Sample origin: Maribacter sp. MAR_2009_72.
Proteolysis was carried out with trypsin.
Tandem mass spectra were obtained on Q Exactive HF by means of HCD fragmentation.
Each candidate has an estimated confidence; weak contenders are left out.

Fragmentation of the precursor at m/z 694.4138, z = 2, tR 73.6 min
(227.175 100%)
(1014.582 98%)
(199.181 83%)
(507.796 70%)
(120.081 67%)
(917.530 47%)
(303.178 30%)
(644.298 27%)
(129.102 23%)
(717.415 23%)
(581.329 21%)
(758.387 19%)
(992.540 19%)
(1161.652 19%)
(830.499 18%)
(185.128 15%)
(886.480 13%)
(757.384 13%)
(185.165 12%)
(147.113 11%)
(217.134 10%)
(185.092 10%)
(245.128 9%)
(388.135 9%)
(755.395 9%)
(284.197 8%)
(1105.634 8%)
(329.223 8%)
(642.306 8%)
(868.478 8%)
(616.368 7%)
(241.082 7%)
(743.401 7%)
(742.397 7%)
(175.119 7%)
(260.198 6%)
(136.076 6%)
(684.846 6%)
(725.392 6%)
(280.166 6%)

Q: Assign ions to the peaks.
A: immonium F 120.08; y1-H2O 129.10; y1 147.11; int(PS) 185.09; a2 199.18; int(FP-CO) 217.13; b2 227.18; int(FP) 245.13; y2 260.20; y9++ 507.80; y10++ 581.33; y5 616.37; int(PSLTNE) 642.31; y6 717.42; y7 830.50; y8 917.53; y9 1014.58; y10 1161.65

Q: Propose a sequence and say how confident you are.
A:
1. LLFPSLTNELLK (prob. 99%)

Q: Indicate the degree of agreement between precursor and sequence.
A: The calculated m/z comes out at 694.4134, for an error of +0.6 ppm.

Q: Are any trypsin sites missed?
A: Missed cleavages: none.

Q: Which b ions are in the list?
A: b2.